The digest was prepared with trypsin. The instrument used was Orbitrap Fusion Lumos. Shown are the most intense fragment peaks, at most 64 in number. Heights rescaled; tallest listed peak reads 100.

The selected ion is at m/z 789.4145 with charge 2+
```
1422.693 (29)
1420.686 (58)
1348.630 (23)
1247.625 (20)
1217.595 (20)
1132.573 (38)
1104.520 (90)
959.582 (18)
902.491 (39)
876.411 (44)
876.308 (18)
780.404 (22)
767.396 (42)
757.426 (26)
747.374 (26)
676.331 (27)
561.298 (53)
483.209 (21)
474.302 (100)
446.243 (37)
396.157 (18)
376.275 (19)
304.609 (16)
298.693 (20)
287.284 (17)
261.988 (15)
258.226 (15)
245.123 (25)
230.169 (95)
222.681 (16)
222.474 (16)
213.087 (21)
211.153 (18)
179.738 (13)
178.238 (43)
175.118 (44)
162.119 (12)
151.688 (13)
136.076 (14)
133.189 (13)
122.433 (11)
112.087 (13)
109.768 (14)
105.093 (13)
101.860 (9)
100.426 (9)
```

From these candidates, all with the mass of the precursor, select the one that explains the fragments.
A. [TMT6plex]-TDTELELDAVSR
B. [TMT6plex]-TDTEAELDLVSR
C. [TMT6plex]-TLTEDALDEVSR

Answer: B
Totals of matched b and y ions: 7 for A, 10 for B and 3 for C.

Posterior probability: 99%
Interpreted peaks:
175.118 y(1)
474.302 y(4)
902.491 y(8)
1132.573 y(10)
446.243 b(2)
676.331 b(4)
747.374 b(5)
876.411 b(6)
1104.520 b(8)
1217.595 b(9)
245.123 y(2)-17
780.404 precursor-18^2
112.087 immonium R-17
230.169 intact tag